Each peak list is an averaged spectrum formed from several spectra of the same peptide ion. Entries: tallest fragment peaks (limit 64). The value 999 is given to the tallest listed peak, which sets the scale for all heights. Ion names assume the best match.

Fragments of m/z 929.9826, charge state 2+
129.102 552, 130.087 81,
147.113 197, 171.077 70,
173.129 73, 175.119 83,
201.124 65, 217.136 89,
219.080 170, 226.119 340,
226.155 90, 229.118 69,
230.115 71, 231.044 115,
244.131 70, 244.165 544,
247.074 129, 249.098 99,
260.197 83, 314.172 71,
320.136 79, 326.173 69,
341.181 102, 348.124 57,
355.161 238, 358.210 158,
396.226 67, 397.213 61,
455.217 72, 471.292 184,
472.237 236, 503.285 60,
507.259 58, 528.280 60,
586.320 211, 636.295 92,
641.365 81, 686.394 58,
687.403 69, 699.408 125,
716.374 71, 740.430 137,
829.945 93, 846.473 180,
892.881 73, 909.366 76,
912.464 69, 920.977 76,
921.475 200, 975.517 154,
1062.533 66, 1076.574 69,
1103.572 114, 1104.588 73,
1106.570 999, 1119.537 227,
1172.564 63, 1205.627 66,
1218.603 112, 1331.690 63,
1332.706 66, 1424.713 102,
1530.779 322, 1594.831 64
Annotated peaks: 147.113 = y1 +K; 260.197 = y2 +I; 503.285 = y4 +DQ; 687.403 = y6 +LA; 1119.537 = y10; 1218.603 = y11 +V; 1331.690 = y12 +L; 528.280 = b6; 641.365 = b7 +L; 740.430 = b8 +V; 1172.564 = b12; 129.102 = y1-18; 130.087 = y1-17; 920.977 = p-18^2; 921.475 = p-17^2; 1332.706 = y12 M+1
Top hit: KAAGAELVGMEDLADQIK
Posterior probability: 0.90
Elemental formula: C79H135N21O28S; Matched intensity: 24%; Protein: Large ribosomal subunit protein uL1 (rplA, P0A7L0); Position in protein: 88-105; Order taken from the database: K1-E6, G9-D12, L13-A14, D15-Q16

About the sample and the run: Species of origin: Escherichia coli. Dissociation method: HCD.